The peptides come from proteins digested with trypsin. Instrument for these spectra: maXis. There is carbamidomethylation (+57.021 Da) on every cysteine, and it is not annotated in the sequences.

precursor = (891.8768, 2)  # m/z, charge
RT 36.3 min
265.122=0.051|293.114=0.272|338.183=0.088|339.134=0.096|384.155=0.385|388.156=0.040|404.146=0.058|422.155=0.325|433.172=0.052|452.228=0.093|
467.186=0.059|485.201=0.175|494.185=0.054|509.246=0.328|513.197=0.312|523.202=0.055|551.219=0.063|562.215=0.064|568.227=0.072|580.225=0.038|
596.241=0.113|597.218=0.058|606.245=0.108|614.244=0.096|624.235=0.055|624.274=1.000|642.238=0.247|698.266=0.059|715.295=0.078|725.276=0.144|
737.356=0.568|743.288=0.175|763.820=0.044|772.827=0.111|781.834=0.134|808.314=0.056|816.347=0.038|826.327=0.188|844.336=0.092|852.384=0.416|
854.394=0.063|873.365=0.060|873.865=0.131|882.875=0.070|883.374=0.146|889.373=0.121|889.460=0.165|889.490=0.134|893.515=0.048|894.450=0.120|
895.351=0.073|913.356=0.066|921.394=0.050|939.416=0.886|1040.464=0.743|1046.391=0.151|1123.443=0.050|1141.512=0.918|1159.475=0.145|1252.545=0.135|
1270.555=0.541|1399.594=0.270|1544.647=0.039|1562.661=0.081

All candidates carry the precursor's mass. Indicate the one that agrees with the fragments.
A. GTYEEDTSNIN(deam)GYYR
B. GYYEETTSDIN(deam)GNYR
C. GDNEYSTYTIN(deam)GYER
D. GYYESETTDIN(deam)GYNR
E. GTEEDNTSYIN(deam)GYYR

Choose B, GYYEETTSDIN(deam)GNYR.

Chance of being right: 99%
Matched peaks:
338.183	y(2)
452.228	y(3)
509.246	y(4)
624.274	y(5)
737.356	y(6)
852.384	y(7)
939.416	y(8)
1040.464	y(9)
1141.512	y(10)
1270.555	y(11)
1399.594	y(12)
1562.661	y(13)
781.834	y(13) 2+
384.155	b(3)
513.197	b(4)
642.238	b(5)
743.288	b(6)
844.336	b(7)
1046.391	b(9)
1159.475	b(10)
1252.545	y(11)-H2O
1544.647	y(13)-H2O
772.827	y(13)-H2O 2+
624.235	b(5)-H2O
725.276	b(6)-H2O
826.327	b(7)-H2O
913.356	b(8)-H2O
485.201	a(4)
614.244	a(5)
715.295	a(6)
882.875	precursor-H2O 2+
293.114	int. YE
404.146	int. YEE-H2O
422.155	int. YEE
523.202	int. YEET
883.374	precursor-H2O 2+ M+1